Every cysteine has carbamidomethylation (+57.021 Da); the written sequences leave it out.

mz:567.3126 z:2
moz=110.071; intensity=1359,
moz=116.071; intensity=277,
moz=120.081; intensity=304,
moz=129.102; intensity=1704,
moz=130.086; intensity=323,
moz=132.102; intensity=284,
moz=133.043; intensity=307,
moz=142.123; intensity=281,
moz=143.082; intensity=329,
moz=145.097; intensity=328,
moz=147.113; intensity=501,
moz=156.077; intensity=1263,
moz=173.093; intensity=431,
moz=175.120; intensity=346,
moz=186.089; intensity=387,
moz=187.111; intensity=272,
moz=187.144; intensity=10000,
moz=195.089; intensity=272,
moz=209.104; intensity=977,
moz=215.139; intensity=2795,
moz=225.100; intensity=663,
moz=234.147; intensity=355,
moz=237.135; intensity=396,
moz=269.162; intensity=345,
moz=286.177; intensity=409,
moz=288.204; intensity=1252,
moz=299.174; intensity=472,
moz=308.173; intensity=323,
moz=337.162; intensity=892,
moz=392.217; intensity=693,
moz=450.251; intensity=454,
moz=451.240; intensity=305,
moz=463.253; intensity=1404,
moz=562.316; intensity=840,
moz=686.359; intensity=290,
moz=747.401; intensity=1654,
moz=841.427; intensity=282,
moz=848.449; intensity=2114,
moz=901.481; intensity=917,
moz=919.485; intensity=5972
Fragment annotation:
- y(1) +K, 147.113
- y(2) +S, 234.147
- y(4) +GT, 392.217
- y(5) +A, 463.253
- y(6) +V, 562.316
- y(8) +GQ, 747.401
- y(9) +T, 848.449
- y(10) +A, 919.485
- b(2) +TI, 215.139
- b(3) +A, 286.177
- y(1)-H2O, 129.102
- y(1)-NH3, 130.086
- y(10)-H2O, 901.481
- y(10)-H2O²⁺, 451.240
- a(2), 187.144
- int. AT-CO, 145.097
- int. AT, 173.093
- int. GQ, 186.089
- int. QVA, 299.174
Match: TIATGQVAGTSK
Estimated probability: 99%
Lower-ranked matches: none close
PTMs: none; Chemical formula: C47H84N14O18; Bond coverage: 8 of 11; Protein match: Echinoderm microtubule-associated protein-like 2 (eml2, Q4KMH7); Organism: Danio rerio

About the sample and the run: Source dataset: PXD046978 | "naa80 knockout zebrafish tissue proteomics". Source species: Danio rerio. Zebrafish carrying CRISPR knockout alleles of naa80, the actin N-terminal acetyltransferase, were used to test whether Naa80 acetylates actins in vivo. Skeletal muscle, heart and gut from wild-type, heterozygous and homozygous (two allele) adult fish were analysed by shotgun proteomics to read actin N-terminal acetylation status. Proteins were subjected to digestion with trypsin. Recorded with HCD fragmentation (instrument: Orbitrap Exploris 480).